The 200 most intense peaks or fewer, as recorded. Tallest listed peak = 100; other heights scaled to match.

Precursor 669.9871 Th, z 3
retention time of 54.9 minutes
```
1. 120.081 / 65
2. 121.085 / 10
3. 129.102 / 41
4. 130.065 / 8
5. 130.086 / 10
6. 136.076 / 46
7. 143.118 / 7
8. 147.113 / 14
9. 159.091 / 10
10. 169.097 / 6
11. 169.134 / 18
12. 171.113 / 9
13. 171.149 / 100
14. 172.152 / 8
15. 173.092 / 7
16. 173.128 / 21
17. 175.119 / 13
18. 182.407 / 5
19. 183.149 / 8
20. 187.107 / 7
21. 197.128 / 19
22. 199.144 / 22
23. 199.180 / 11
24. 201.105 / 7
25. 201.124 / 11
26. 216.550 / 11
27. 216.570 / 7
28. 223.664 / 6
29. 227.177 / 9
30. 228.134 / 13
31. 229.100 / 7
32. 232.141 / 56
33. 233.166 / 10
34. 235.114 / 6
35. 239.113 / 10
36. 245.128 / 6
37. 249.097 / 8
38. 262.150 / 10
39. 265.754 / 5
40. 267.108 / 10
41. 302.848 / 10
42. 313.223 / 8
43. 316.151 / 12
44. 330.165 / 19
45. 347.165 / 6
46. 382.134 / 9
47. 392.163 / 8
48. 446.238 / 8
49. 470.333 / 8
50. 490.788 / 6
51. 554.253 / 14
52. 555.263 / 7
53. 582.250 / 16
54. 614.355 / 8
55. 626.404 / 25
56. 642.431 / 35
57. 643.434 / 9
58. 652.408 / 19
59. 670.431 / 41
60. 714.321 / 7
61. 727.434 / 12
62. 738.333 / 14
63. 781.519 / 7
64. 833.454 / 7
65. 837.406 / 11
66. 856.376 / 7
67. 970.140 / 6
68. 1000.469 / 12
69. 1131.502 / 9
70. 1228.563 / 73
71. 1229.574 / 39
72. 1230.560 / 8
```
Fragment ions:
- 175.119: y1 +R
- 232.141: y2 +G
- 347.165: y3 +D
- 446.238: y4 +V
- 738.333: y6 +YE
- 837.406: y7 +V
- 1000.469: y8 +Y
- 1131.502: y9 +M
- 1228.563: y10 +P
- 199.144: b2 +VV
- 171.149: a2
- 316.151: int. SID
- 382.134: int. DEH
- 392.163: int. PMY
- 136.076: Y immonium
- 172.152: a2 13C
- 1229.574: y10 13C
Top hit: VVSIDEHPMYVYEVDGR
Conf.: 0.99
Mass error: -0.7 ppm
Cleavages seen: 10 of 16
Neutral mass: 2006.939 Da
Stretches of unproven order: S3-H7, Y12-E13

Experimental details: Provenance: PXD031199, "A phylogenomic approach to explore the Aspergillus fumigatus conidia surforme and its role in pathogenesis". Sample conditions: material: conidial surface peptides (trypsin shaving); medium: potato dextrose agar. The proteins had been digested by trypsin. Instrument = Q Exactive HF.